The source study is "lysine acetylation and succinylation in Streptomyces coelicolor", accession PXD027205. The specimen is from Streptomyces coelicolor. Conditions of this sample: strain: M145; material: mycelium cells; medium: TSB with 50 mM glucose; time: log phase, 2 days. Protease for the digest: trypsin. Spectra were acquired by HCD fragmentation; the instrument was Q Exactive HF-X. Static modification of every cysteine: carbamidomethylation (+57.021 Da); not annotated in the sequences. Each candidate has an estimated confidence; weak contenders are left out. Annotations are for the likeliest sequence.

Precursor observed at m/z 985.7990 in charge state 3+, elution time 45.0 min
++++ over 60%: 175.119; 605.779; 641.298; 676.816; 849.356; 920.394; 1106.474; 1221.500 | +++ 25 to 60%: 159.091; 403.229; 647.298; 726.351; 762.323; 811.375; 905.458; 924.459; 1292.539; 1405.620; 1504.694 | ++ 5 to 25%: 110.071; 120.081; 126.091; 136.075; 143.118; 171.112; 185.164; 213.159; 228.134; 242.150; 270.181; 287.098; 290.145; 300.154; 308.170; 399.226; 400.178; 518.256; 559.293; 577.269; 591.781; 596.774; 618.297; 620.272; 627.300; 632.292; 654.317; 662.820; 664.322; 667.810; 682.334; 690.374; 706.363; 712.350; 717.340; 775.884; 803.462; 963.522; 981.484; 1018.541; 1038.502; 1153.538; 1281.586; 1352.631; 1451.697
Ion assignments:
imm(H): 110.071
LG-CO internal: 143.118
imm(W): 159.091
LG internal: 171.112
y1: 175.119
VL-CO internal: 185.164
VL internal: 213.159
LGG internal: 228.134
AAV internal: 242.150
AVV internal: 270.181
y2: 290.145
ELG internal: 300.154
VLAD internal: 399.226
y3: 403.229
y4: 518.256
b10^2: 577.269
b11-H2O^2: 596.774
b11^2: 605.779
b12-H2O^2: 632.292
b12^2: 641.298
y5: 647.298
b13-H2O^2: 667.810
b13^2: 676.816
b14-H2O^2: 717.340
b14^2: 726.351
y6: 762.323
b15^2: 775.884
y7: 849.356
y8: 920.394
y9: 1106.474
b10: 1153.538
y10: 1221.500
b12: 1281.586
y11: 1292.539
b13: 1352.631
y12: 1405.620
b14: 1451.697
y13: 1504.694
Best match: [+43.0058]-KHCTLELGGNGAAVVLADWASDEDLDR
Est. probability: 0.60
Other possibilities: K[+43.0058]HCTLELGGNGAAVVLADWASDEDLDR (0.25)